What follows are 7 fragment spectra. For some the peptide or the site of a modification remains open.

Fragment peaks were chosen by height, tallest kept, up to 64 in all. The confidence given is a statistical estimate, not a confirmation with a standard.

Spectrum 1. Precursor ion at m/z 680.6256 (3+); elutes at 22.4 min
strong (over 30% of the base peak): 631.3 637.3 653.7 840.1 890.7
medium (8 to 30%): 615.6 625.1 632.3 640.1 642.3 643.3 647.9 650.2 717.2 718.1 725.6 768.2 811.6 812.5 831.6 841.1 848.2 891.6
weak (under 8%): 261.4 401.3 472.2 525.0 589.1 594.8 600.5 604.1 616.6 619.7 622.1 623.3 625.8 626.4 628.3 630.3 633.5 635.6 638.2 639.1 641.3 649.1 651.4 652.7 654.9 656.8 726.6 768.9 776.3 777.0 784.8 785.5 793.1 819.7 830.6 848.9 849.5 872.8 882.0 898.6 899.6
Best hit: [+42.0106]-AM[+15.9949]TGSTPC[+57.0215]SSMSNHTKER (85%)
Modifications: acetylation on the N-terminus, oxidation on M2 and carbamidomethylation on C8
Elemental formula: C78H130N26O32S3
Protein: Serine/threonine-protein kinase 38 (Stk38, Q91VJ4)
Ion assignments:
- y17^3, 643.3
- y12^2, 717.2
- y13^2, 768.2
- y14^2, 811.6
- y15^2, 840.1
- y16^2, 890.7

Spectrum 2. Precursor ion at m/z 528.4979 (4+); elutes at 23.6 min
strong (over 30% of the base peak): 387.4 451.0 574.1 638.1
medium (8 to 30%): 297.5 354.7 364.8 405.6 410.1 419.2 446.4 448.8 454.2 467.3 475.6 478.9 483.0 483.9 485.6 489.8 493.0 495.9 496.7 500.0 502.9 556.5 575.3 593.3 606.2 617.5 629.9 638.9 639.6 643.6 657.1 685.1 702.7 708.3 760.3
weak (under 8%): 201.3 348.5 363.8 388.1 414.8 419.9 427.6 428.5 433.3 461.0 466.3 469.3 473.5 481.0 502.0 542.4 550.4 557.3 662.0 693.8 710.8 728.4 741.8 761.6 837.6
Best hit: C[+57.0215]REM[+15.9949]DEQIRLM[+15.9949]DQNLK (90%)
Modifications: carbamidomethylation on C1, oxidation on M4 and oxidation on M11
Elemental formula: C83H143N27O31S3
Ion assignments:
- b5^2, 354.7
- b6^2, 419.2
- b3, 446.4
- y9^2, 574.1
- b4, 593.3
- y10^2, 638.1
- y11^2, 702.7
- b5, 708.3
- y12^2, 760.3

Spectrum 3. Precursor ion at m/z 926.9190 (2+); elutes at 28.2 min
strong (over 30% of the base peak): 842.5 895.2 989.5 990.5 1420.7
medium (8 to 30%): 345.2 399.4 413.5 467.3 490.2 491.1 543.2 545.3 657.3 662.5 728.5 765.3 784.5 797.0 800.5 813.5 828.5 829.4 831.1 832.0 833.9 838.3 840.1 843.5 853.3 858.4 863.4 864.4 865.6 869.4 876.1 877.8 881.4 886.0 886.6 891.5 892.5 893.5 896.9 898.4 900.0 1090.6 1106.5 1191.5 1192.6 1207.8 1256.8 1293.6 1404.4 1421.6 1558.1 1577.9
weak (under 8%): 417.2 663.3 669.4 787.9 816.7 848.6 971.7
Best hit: [+42.0106]-AM[+15.9949]TAGATTTFPMSNHTR (99%)
Modifications: acetylation on the N-terminus and oxidation on M2
Elemental formula: C76H121N23O27S2
Protein: Serine/threonine-protein kinase 38-like (Stk38l, Q7TSE6)
Ion assignments:
- y3, 413.5
- b5, 490.2
- b5 isotope, 491.1
- b6-H2O, 543.2
- b7, 662.5
- y15-H2O^2, 787.9
- y15^2, 797.0
- b16^2, 840.1
- y7, 842.5
- y7 isotope, 843.5
- y8-H2O, 971.7
- y8, 989.5
- y8 isotope, 990.5
- y9, 1090.6
- y10, 1191.5
- y10 isotope, 1192.6
- y13, 1420.7
- y13 isotope, 1421.6
- b15, 1577.9

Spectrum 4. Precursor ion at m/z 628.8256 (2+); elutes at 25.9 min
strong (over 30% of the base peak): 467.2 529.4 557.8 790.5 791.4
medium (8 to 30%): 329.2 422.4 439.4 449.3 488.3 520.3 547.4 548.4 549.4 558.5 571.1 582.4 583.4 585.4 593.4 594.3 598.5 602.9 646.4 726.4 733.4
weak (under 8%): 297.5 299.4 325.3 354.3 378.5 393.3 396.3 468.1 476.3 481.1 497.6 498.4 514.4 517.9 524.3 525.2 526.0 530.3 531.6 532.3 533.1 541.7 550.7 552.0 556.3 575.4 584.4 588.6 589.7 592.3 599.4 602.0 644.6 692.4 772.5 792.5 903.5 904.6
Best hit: AAGPGLGSVAM[+15.9949]GPR (99%)
Modifications: oxidation on M11
Elemental formula: C52H89N17O17S
Protein: AT-rich interactive domain-containing protein 1A (Arid1a, A2BH40)
Ion assignments:
- y3, 329.2
- b5, 354.3
- a6, 439.4
- b6-H2O, 449.3
- b6, 467.2
- b6 isotope, 468.1
- y4, 476.3
- y11-H2O^2, 520.3
- b7, 524.3
- y11^2 or y5-H2O, 529.4
- y5, 547.4
- y12^2, 557.8
- b8-H2O or y13^2, 593.4
- y6, 646.4
- b9-H2O, 692.4
- y7, 733.4
- y8-H2O, 772.5
- y8, 790.5
- y8 isotope, 791.4
- y9, 903.5

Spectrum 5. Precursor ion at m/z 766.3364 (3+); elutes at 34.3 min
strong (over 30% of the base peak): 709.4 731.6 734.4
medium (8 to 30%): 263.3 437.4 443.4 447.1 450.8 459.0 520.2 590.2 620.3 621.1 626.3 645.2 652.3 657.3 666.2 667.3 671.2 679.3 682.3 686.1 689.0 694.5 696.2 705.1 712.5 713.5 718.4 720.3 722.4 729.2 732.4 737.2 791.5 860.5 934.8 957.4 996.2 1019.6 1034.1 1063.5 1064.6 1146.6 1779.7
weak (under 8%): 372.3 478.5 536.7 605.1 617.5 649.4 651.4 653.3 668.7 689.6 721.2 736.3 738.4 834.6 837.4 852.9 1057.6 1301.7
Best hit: no peptide assigned

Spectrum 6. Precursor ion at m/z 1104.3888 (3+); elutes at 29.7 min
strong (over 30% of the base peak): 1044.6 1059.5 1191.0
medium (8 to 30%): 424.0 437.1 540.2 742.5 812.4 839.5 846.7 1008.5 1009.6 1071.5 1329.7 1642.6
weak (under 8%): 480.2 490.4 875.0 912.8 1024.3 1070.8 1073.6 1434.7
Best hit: unidentified

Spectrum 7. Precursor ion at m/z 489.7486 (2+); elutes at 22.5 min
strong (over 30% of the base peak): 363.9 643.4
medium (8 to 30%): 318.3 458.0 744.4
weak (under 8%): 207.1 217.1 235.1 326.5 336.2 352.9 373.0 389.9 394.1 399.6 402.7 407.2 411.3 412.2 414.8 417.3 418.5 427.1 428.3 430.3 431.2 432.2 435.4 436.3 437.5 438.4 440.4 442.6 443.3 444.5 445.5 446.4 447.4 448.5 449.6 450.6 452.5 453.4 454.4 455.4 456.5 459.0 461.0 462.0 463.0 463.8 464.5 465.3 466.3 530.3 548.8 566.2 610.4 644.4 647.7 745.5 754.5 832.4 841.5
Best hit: FSTPEQAAK (25%)
Ion assignments:
- a2, 207.1
- b2-H2O, 217.1
- b3-H2O, 318.3
- b3, 336.2
- y7-H2O^2, 363.9
- y4, 417.3
- y6, 643.4
- y6 isotope, 644.4
- y7, 744.4
- y7 isotope, 745.5
- b8, 832.4

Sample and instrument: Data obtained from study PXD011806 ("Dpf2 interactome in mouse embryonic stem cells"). Sample source (organism): Mus musculus. The study asks which proteins interact with Dpf2, a subunit of the BAF chromatin remodelling complex, in mouse embryonic stem cells. Formaldehyde cross-linked FLAG-tagged Dpf2 was affinity purified and compared with a tagged beta-galactosidase control, with three replicate purifications each. Experimental condition: strain: E14; material: embryonic stem cells; extract: formaldehyde cross-linked FLAG affinity purification eluate, all gel bands. For digestion, trypsin was used. Precursors were fragmented using CID; instrument: LTQ Orbitrap Velos. Fragments were measured at unit resolution, so match them within 0.5 m/z.